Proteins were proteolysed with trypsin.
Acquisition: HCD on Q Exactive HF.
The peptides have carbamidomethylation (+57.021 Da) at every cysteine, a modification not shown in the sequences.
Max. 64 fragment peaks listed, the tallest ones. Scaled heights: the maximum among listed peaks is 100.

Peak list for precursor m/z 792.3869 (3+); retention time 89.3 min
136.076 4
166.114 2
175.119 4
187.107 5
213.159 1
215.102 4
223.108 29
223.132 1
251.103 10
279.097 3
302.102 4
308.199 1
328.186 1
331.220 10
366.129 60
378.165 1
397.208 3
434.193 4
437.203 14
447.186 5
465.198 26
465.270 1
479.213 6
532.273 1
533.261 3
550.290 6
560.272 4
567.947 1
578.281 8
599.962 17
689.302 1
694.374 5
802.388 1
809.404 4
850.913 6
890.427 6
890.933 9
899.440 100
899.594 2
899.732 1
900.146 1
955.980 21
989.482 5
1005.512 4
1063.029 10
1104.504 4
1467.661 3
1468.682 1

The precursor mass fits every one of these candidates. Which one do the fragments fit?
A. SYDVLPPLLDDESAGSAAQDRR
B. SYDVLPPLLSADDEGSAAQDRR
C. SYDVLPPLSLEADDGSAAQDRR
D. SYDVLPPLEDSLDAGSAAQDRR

Chosen: B (SYDVLPPLLSADDEGSAAQDRR).

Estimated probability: 99%
Labelled peaks:
ion	m/z
immonium Y	136.08
y2++	166.11
y1	175.12
internal-DV-CO	187.11
internal-VL	213.16
internal-DV	215.10
a2	223.11
b2	251.10
internal-YD	279.10
internal-LPP	308.20
internal-DVL	328.19
y2	331.22
b3	366.13
internal-YDV	378.17
a4	437.20
b4-H2O	447.19
b4	465.20
a5	550.29
b5-H2O	560.27
b5	578.28
y13++	689.30
y15++	802.39
y16++	850.91
y17-H2O++	890.43
y17-NH3++	890.93
y17++	899.44
y18++	955.98
y9	989.48
y19++	1005.51
y20++	1063.03
y10	1104.50